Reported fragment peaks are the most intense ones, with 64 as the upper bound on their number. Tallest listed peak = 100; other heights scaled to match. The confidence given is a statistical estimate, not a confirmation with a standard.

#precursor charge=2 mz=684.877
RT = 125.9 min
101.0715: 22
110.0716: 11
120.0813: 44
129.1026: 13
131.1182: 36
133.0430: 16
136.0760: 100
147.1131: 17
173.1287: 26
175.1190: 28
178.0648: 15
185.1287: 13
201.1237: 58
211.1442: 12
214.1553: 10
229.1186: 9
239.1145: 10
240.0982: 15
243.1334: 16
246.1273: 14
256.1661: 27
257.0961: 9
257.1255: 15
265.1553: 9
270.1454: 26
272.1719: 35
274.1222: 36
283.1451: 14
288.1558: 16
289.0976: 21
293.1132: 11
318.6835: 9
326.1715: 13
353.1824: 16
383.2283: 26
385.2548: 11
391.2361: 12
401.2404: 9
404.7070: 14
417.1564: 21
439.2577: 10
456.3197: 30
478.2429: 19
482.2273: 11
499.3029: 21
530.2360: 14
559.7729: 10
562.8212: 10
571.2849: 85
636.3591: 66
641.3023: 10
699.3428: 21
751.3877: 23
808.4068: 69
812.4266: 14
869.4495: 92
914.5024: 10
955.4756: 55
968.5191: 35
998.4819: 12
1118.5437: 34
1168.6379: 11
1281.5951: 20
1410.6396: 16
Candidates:
1. SLSLVGLQPPSDR: firm
Modified residues: none
Intensity explained: 31%
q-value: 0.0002
Cleavage: one end was not made by the enzyme
Marked peaks: imm(Q) at 101.0715 | a(2) at 173.1287 | y(1) at 175.1190 | b(2) at 201.1237 | b(3)-H2O at 270.1454 | b(3) at 288.1558 | b(4)-H2O at 383.2283 | b(4) at 401.2404 | y(5) at 571.2849 | y(6) at 699.3428 | y(7) at 812.4266 | y(8) at 869.4495 | y(9) at 968.5191 | y(11) at 1168.6379

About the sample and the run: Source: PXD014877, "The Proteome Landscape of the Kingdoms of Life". Experimental condition: organism: Gallus gallus; fraction: high-pH fraction 7. The enzyme used for digestion was trypsin. The peptide ions were fragmented by HCD; the mass spectrometer was Q Exactive.